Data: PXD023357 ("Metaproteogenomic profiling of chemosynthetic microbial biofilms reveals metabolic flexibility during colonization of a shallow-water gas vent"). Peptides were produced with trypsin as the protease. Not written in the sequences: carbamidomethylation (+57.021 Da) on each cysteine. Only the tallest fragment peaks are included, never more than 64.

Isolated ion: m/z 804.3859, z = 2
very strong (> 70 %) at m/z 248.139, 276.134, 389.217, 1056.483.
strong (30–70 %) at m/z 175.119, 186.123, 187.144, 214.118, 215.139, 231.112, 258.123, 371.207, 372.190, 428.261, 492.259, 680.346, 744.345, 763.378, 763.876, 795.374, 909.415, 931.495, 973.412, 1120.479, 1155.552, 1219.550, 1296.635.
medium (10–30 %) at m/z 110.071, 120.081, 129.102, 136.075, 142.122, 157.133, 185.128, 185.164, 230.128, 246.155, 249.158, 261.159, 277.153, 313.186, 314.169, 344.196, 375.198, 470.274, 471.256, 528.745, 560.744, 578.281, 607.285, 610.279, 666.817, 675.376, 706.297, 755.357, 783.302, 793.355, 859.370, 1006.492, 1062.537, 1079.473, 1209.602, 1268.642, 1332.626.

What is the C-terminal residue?
Arginine, i.e. R.

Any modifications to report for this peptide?
Yes. To report: oxidation on M12.

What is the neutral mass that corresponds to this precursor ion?
1606.757 Da [(m/z − 1.00728) × 2].

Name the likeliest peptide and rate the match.
QFIVFNDHDGLM[Oxidation]R
Probability correct: 99%

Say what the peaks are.
H immonium at 110.071, F immonium at 120.081, y1 at 175.119, a2 at 248.139, b2-H2O at 258.123, internal FI at 261.159, b2 at 276.134, b3-H2O at 371.207, b3-NH3 at 372.190, b3 at 389.217, y4-CH4SO at 428.261, b4-H2O at 470.274, b4-NH3 at 471.256, y4 at 492.259, y9-CH4SO^2 at 528.745, y9^2 at 560.744, y10-CH4SO^2 at 578.281, y5 at 607.285, y10^2 at 610.279, y11^2 at 666.817, y6-CH4SO at 680.346, y6 at 744.345, p-H2O^2 at 795.374, y7 at 859.370, y8-CH4SO at 909.415, y8 at 973.412, y9-CH4SO at 1056.483, y9 at 1120.479, y10-CH4SO at 1155.552, y10 at 1219.550, y11-CH4SO at 1268.642, y11 at 1332.626